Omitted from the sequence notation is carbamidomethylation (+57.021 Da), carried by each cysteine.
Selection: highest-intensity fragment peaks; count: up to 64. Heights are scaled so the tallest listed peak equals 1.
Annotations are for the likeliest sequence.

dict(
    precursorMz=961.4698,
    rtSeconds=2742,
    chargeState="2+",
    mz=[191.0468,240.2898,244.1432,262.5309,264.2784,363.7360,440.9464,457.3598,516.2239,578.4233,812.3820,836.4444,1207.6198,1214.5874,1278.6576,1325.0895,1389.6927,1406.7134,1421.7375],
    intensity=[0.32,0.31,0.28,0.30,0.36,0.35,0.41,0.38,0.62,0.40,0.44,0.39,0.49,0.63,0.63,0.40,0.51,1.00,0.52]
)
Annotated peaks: y8 = 836.4444, y11 +EEL = 1207.6198, y12 +A = 1278.6576, y13 +Q = 1406.7134, b5 = 516.2239, y13-NH3 = 1389.6927
ID: GMNNVQAEELVEFASGVK (prob. 60%)
Observed mass: 1920.925 Da

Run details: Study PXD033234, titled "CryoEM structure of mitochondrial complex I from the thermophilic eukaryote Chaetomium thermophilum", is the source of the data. The material is from Thermochaetoides thermophila. Sample conditions: material: purified mitochondrial complex I. The peptides come from proteins digested with trypsin. Instrument = Orbitrap Fusion Lumos; fragmentation = HCD.